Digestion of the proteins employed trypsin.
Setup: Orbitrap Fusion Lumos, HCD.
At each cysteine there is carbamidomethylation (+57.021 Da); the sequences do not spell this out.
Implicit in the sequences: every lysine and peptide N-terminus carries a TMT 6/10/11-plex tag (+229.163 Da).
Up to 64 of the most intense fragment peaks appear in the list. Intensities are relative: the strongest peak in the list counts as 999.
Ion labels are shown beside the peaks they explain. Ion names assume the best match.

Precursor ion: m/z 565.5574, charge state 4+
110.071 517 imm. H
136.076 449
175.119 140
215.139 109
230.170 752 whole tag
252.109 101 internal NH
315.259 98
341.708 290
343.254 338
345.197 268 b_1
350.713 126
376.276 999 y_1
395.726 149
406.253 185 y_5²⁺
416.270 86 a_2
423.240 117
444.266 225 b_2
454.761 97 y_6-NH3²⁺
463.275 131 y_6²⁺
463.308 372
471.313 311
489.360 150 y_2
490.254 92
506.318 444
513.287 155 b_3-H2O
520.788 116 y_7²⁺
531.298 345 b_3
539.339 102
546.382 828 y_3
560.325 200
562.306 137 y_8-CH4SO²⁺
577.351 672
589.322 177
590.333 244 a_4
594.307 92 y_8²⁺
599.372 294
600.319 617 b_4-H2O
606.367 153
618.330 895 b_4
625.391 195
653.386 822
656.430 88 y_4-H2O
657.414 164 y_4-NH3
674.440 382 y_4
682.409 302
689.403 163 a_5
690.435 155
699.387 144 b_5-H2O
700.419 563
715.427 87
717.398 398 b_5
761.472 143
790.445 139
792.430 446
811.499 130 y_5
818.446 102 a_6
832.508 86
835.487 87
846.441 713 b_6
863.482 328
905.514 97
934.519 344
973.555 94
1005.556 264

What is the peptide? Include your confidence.
  DVSSVELLM[+15.9949]N[+0.9840]NHQGIK, 0.85
  DVSSVELLM[+15.9949]NN[+0.9840]HQGIK, 0.15
The peaks do not settle the modification site.

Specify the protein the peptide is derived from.
Spectrin beta chain (A0A480YNX2), residues 1951 to 1966 (not unique: other genes encoding it, 11).

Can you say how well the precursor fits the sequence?
The expected m/z is 565.5568, making the error +1.0 ppm.

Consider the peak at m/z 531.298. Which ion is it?
m/z 531.298, ion b_3, the first 3 residues (DVS), charge 1+.

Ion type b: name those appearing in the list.
b1, b2, b3, b4, b5 and b6.